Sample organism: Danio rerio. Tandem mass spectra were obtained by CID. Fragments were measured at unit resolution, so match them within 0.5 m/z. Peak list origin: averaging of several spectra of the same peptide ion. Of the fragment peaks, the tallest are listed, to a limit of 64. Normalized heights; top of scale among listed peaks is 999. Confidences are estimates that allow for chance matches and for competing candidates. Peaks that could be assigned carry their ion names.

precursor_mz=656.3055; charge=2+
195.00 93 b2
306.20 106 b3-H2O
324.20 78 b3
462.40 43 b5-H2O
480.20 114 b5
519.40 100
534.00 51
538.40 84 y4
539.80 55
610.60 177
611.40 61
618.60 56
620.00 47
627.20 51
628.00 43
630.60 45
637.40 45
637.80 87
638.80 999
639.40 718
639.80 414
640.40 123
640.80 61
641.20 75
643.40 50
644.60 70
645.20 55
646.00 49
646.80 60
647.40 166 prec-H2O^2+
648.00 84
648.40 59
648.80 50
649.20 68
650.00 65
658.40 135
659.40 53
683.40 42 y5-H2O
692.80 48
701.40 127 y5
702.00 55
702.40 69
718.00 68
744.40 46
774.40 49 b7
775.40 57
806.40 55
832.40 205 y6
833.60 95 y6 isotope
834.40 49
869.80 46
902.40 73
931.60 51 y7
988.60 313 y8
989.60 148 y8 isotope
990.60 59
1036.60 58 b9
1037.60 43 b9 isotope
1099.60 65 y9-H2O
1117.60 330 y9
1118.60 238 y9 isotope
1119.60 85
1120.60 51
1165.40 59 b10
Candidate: GHEGVMYYVEK, 99%
Mods: none; Theoretical neutral mass: 1310.5965 Da; Intensity explained: 34%; Cleavages seen: 8 of 10; Order taken from the database: G1-H2, Y8-V9